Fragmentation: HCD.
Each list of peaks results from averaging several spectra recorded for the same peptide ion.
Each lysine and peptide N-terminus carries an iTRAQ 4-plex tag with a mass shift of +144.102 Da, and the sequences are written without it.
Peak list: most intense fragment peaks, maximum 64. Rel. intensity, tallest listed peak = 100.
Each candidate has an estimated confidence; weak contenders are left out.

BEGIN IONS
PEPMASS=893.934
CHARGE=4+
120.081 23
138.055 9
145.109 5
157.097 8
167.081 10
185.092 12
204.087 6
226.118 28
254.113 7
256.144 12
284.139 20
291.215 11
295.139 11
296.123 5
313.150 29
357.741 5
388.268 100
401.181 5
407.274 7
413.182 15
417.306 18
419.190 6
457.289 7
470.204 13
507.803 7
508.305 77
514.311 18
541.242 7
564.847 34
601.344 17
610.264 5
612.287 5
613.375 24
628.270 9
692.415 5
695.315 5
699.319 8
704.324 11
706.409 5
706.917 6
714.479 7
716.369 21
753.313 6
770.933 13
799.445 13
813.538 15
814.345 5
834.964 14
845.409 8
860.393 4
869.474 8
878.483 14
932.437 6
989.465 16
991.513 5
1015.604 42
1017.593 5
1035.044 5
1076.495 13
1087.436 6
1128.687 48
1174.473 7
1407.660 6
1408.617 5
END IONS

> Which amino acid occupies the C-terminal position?
Lysine (K).

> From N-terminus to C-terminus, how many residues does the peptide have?
30 residues.

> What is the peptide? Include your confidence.
KPSLVSDLPWEGASPQSPSFSGSEDSGS[+79.9663]PK [confident]

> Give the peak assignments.
* 120.081 = immonium F
* 145.109 = tag ion
* 157.097 = PS-CO internal
* 167.081 = PS-H2O internal
* 185.092 = PS internal
* 226.118 = PQ internal
* 256.144 = PW-CO internal
* 284.139 = PW internal
* 291.215 = y1
* 295.139 = SPQ-H2O internal
* 313.150 = SPQ internal
* 357.741 = b4(2+)
* 388.268 = y2
* 407.274 = b5(2+)
* 413.182 = PWE internal
* 417.306 = b1
* 419.190 = SPSF internal
* 457.289 = y3-H3PO4
* 470.204 = PWEG internal
* 508.305 = b7(2+)
* 514.311 = y4-H3PO4
* 541.242 = PWEGA internal
* 564.847 = b8(2+)
* 601.344 = y5-H3PO4
* 612.287 = y4
* 613.375 = b9(2+)
* 628.270 = PWEGAS internal
* 699.319 = y5
* 704.324 = y13-H3PO4(2+)
* 706.409 = b10(2+)
* 706.917 = b10(2+) iso1
* 714.479 = b4
* 716.369 = y6-H3PO4
* 753.313 = y13(2+)
* 770.933 = b11(2+)
* 799.445 = b12(2+)
* 813.538 = b5
* 814.345 = y6
* 834.964 = b13(2+)
* 845.409 = y7-H3PO4
* 860.393 = y16-H3PO4(2+)
* 878.483 = b14(2+)
* 932.437 = y8-H3PO4
* 989.465 = y9-H3PO4
* 1015.604 = b7
* 1076.495 = y10-H3PO4
* 1087.436 = y9
* 1128.687 = b8
* 1174.473 = y10
* 1407.660 = y13-H3PO4